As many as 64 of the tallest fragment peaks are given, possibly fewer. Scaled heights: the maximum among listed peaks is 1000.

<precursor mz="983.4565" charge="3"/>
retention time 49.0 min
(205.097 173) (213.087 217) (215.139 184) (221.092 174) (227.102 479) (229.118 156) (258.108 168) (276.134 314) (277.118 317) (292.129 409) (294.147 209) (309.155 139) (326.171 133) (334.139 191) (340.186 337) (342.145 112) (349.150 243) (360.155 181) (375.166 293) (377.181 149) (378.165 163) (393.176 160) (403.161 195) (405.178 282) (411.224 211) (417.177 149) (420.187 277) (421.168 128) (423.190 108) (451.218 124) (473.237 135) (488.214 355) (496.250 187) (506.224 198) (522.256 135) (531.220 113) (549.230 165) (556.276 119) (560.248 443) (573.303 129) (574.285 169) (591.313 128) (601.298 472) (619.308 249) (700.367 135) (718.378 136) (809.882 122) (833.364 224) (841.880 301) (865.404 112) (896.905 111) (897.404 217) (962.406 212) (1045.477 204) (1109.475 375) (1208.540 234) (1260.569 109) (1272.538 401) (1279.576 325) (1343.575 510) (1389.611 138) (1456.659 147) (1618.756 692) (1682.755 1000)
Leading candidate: AGFETLVEAGYQPEIAYFEC[+57.0215]IHEM[+15.9949]K (confident, 99%)
Modified residues: carbamidomethylation on C20 and oxidation on M24
Theoretical neutral mass: 2947.3408 Da
Explained intensity: 82%
Cleavages seen: 15 of 24
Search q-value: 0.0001
Observed mass: 2947.348 Da
Assignments: 205.10 internal GF, 215.14 internal TL, 221.09 internal GY, 227.10 internal PE, 229.12 internal VE, 258.11 internal EAG, 276.13 b3, 277.12 y2-NH3, 292.13 internal YQ, 294.15 y2, 334.14 internal GFE, 340.19 internal PEI, 349.15 internal GYQ, 360.16 internal FET-H2O, 377.18 a4, 378.17 internal FET, 405.18 b4, 411.22 internal PEIA, 420.19 internal AGYQ, 421.17 internal EAGY, 423.19 y3, 488.21 b5-H2O, 496.25 y4-CH4SO, 506.22 b5, 560.25 y4, 574.29 internal PEIAY, 591.31 a6, 601.30 b6-H2O, 619.31 b6, 700.37 b7-H2O, 718.38 b7, 809.88 y13-CH4SO++, 833.36 y6, 841.88 y13++, 896.91 y14-H2O++, 897.40 y14-NH3++, 962.41 y7, 1045.48 y8-CH4SO, 1109.48 y8, 1208.54 y9-CH4SO, 1272.54 y9, 1279.58 y10-CH4SO, 1343.58 y10, 1456.66 y11, 1618.76 y13-CH4SO, 1682.76 y13

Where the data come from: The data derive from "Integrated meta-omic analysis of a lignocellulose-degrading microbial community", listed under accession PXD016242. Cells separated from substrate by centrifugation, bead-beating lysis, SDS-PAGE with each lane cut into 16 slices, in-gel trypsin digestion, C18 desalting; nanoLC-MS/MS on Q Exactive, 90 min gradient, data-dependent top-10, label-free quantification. Recorded for this sample: organism: SEM1b microbial consortium (Ruminiclostridium thermocellum, Coprothermobacter proteolyticus, Methanothermobacter thermautotrophicus and others); material: cells from culture; medium: spruce cellulose medium; time: 13 h. Digestion was done with trypsin. Instrument used: Q Exactive. Fragmentation used: HCD.